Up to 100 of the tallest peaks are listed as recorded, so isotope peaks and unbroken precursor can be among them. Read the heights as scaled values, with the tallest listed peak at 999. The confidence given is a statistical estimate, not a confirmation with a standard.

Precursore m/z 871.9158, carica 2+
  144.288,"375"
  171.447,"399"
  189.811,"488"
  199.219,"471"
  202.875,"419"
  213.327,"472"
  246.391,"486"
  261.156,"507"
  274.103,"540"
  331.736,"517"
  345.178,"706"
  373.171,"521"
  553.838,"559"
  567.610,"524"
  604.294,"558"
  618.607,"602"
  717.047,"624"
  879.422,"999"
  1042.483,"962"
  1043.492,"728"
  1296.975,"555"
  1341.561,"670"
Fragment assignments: y2+ +NK = 261.156, y5+ +VED = 604.294, y8+ +GFA = 879.422, y9+ +Y = 1042.483, b3+ +ASD = 274.103, b4+ +V = 373.171, a4+ = 345.178, y9+ isotope = 1043.492
Proposed peptide: ASDVTNLYGFAVEDNK - 90%
Elemental formula: C76H115N19O28
Precursor mass error: +0.7 ppm
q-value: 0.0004
Protein match: Hypothetical lipoprotein (Fjoh_0092, A5FNU6)
Protein positions: 299-314
Measured neutral mass: 1741.817 Da
Order not fixed by the main ion series: A1-D3, T5-L7, G9-A11, V12-D14, N15-K16

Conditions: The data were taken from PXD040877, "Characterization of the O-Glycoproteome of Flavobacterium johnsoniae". Species: Flavobacterium johnsoniae UW101. Sample conditions: strain: UW101; extract: SDS-PAGE gel bands, trypsin digest. Digestion protease: trypsin. The instrument was Orbitrap Fusion Lumos.